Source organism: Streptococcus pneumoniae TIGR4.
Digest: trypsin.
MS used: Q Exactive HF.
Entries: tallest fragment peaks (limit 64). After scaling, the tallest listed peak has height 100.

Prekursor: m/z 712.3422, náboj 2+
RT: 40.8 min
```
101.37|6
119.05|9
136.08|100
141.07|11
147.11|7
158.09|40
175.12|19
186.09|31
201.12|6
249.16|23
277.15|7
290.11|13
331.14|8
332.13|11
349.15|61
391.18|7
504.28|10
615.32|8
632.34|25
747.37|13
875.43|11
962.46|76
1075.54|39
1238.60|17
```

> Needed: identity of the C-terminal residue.
Arginine (R)

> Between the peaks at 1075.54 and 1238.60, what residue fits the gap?
The separation is 163.06, consistent with tyrosine (Y) at residue mass 163.06.

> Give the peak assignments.
175.12 → y1+ +R
504.28 → y4+ +TVE
632.34 → y5+ +Q
747.37 → y6+ +D
875.43 → y7+ +Q
962.46 → y8+ +S
1075.54 → y9+ +L
1238.60 → y10+ +Y
186.09 → b2+ +NA
349.15 → b3+ +Y
615.32 → y5-NH3+
331.14 → b3-H2O+
332.13 → b3-NH3+
158.09 → a2+
136.08 → Imm-Y

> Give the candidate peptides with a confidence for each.
NAYLSQDQTVER, very high, 99%

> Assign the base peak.
m/z 136.08 is assigned as Imm-Y, that is, the immonium ion of tyrosine.

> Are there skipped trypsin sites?
No, none.

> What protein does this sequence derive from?
Penicillin-binding protein 2a (pbp2a, Q8DNB6), residues 169 to 180.

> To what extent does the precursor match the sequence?
The error is -2.9 ppm relative to the theoretical m/z of 712.3442.